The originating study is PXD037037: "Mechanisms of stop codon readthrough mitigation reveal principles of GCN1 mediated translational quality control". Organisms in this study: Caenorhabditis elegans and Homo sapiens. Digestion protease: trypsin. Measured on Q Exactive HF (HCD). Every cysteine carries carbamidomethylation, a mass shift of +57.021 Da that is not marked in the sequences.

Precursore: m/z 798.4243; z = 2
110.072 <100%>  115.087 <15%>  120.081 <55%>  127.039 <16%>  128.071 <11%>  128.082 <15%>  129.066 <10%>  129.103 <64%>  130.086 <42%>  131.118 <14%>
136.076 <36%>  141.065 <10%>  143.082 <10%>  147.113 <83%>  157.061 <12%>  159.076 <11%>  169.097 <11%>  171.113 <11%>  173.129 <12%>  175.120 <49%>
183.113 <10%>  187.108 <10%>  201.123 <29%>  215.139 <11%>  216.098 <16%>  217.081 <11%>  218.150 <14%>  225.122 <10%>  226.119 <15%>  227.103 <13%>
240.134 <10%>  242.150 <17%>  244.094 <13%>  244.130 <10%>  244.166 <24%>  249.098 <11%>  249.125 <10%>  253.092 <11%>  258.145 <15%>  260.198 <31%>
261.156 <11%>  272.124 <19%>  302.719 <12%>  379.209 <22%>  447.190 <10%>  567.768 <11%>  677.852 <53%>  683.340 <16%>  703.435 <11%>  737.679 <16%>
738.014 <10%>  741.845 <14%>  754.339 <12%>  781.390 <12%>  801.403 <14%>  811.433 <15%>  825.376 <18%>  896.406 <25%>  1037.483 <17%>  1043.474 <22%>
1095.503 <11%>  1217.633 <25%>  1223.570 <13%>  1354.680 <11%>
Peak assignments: [(110.072, "immonium H"), (129.103, "y1-H2O"), (130.086, "y1-NH3"), (147.113, "y1"), (225.122, "b2-NH3"), (242.150, "b2"), (260.198, "y2"), (379.209, "b3"), (567.768, "b11-H2O(2+)"), (677.852, "y13(2+)"), (703.435, "y7"), (1095.503, "b10"), (1217.633, "y12"), (1223.570, "b12"), (1354.680, "y13")]
Interpretation: LQHGDDNITTGALLK, probability 99%
Mods: none
Formula: C68H114N20O24
Calculated mass: 1594.8315 Da
Precursor error: +1.6 ppm
Cleavages seen: 7 of 14
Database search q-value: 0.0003
Precursor neutral mass: 1594.834 Da
Stretches of unproven order: L1-Q2, G4-I8, G11-A12